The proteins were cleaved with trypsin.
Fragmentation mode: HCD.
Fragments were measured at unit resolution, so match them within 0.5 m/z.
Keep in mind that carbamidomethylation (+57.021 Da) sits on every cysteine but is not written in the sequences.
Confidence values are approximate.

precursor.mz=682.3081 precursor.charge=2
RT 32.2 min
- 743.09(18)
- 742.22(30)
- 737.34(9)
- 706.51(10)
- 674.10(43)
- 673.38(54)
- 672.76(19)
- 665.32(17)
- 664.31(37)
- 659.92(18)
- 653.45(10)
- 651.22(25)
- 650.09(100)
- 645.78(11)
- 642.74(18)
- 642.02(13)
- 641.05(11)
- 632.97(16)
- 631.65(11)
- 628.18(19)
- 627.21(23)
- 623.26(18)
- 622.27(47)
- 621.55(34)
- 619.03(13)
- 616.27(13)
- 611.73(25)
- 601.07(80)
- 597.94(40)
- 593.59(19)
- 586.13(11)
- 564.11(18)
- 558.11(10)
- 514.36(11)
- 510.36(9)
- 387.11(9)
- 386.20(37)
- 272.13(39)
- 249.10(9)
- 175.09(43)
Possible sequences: {"RDPEEDGMMKR": "90%"}
Mods: none | Chemical formula: C53H90N18O20S2 | Error: -0.3 ppm | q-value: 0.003 | Neutral mass: 1362.602 Da
Annotated peaks: y1 = 175.09 | b2 = 272.13 | y5 = 622.27 | y5 iso1 = 623.26 | b5 = 627.21 | precursor-H2O 2+ = 673.38 | precursor-NH3 2+ = 674.10 | y6 = 737.34 | b6 = 742.22 | b6 iso1 = 743.09